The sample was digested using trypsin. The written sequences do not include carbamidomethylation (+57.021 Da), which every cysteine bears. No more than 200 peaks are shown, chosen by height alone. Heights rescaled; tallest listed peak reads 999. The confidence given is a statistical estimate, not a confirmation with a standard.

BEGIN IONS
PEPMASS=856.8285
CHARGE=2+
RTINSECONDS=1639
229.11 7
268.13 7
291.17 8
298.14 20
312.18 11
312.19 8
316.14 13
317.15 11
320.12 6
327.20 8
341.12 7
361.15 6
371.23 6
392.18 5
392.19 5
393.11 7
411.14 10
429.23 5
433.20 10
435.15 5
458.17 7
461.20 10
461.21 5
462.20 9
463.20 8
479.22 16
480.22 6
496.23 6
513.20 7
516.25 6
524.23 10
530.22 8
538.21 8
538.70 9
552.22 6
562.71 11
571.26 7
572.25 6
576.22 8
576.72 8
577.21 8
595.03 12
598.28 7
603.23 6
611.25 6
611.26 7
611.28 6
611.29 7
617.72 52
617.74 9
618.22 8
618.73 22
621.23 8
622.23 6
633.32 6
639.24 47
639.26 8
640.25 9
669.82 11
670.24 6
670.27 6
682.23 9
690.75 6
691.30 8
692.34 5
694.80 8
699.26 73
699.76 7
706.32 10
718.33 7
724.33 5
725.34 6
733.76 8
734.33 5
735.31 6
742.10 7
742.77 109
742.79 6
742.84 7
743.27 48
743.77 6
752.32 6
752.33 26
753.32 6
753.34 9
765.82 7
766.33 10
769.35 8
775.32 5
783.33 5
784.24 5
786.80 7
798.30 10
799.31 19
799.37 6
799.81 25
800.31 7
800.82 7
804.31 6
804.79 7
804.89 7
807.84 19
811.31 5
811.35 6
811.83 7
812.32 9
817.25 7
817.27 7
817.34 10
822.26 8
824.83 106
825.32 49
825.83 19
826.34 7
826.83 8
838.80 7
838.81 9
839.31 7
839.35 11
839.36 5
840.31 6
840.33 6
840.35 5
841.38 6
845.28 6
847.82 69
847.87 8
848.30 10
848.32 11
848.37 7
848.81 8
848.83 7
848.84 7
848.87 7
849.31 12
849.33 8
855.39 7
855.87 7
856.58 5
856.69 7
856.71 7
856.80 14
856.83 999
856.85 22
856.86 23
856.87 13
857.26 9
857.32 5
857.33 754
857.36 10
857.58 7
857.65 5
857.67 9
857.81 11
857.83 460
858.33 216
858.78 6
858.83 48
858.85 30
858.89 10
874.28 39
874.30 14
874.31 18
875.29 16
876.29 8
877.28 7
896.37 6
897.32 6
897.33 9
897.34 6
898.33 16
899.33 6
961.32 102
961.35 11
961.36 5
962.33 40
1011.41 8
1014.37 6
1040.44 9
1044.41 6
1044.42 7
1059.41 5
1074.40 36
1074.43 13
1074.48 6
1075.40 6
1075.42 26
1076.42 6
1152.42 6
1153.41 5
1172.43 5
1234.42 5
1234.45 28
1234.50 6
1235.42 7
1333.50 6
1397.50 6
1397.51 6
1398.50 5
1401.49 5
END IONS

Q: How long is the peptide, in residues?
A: 13 amino acid residues.

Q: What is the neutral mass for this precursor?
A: 1711.642 Da, which is the difference m/z − 1.00728 multiplied by 2.

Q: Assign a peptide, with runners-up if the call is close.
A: DLSYCLSGM[+15.9949]Y[+79.9663]DHR
Confidence: confident

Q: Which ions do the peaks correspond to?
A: 298.14 is b(3)-H2O, 312.18 is y(2), 411.14 is int. SYC, 461.21 is b(4)-H2O, 479.22 is b(4), 480.22 is b(4) iso1, 611.25 is a(5), 617.72 is y(9)++, 618.22 is y(9)++ iso1, 621.23 is b(5)-H2O, 622.23 is b(5)-H2O iso1, 639.24 is b(5), 640.25 is b(5) iso1, 670.24 is y(4), 690.75 is y(10)-NH3++, 699.26 is y(10)++, 699.76 is y(10)++ iso1, 724.33 is a(6), 733.76 is y(11)-H2O++, 742.77 is y(11)++, 743.27 is y(11)++ iso1, 752.33 is b(6), 753.34 is b(6) iso1, 799.31 is y(12)++, 799.81 is y(12)++ iso1, 800.31 is y(12)++ iso2, 800.82 is y(12)++ iso3, 807.84 is parent-H3PO4++, 817.27 is y(5), 824.83 is parent-CH4SO++, 839.35 is b(7), 847.82 is parent-H2O++, 856.83 is parent++, 874.30 is y(6), 896.37 is b(8), 897.33 is y(7)-CH4SO, 961.32 is y(7), 962.33 is y(7) iso1, 1074.40 is y(8), 1075.40 is y(8) iso1, 1234.45 is y(9), 1333.50 is y(10)-CH4SO, 1397.50 is y(10), 1398.50 is y(10) iso1, 1401.49 is b(11)

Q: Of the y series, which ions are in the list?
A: y2, y4, y5, y6, y7, y8, y9, y10, y11 and y12.

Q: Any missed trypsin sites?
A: Missed cleavages: none.

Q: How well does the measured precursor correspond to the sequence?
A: From the calculated m/z, 856.8259, an error of +3.1 ppm follows.

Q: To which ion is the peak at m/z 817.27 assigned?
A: Peak m/z 817.27 -> y(5): the last 5 residues (MYDHR), charge 1+.